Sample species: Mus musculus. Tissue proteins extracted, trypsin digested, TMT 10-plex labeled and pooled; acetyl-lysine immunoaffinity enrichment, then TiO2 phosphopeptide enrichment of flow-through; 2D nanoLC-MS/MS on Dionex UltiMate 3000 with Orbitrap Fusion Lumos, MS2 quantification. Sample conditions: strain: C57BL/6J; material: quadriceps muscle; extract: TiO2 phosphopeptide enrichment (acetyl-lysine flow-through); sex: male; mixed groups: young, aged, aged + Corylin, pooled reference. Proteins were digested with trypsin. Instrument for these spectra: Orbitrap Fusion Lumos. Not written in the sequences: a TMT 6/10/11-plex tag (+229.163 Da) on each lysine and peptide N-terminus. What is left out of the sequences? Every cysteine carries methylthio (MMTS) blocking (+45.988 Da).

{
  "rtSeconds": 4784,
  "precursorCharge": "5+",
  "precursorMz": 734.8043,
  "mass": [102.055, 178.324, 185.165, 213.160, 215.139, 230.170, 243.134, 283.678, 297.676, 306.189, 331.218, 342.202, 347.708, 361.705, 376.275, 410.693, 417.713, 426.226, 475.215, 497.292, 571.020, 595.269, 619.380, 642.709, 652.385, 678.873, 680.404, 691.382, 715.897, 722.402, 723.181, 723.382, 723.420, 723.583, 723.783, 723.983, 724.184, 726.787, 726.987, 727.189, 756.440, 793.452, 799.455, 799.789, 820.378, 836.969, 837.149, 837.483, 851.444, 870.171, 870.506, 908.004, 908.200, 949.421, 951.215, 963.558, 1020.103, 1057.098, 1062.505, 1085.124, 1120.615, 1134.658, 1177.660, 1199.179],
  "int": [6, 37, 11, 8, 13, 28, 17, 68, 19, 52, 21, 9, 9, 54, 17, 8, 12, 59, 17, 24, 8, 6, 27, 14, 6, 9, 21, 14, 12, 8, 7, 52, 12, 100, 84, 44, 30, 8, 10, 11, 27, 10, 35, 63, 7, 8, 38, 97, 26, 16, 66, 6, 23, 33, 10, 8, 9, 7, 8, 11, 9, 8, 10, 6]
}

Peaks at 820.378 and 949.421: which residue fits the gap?
The peaks are 129.043 apart, matching glutamate (E) with residue mass 129.043.

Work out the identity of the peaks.
y15^3+ 13C (837.483); y14^3+ 13C (799.789); y15^3+ (837.149); y14^3+ (799.455); b6 (949.421); cleaved tag (230.170); y13^3+ (756.440); y6^2+ (619.380); b6-H3PO4 (851.444); b3-H3PO4 (497.292); y11^3+ (680.404); b1 (331.218); y1 (376.275); y16^3+ (870.171); y10^3+ (642.709); y12^3+ (723.420); internal-EIV (342.202); y11^2+ (1020.103); y10^2+ (963.558); b7 (1062.505); b5-H3PO4 (722.402); b5 (820.378); immonium E (102.055); y3 (652.385); b3 (595.269)

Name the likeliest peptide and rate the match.
#1 TPS(+79.97)PQEIVLEVELSEKDVKEFEK (confidence 0.99)

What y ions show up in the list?
y1, y3, y6, y10, y11, y12, y13, y14, y15 and y16.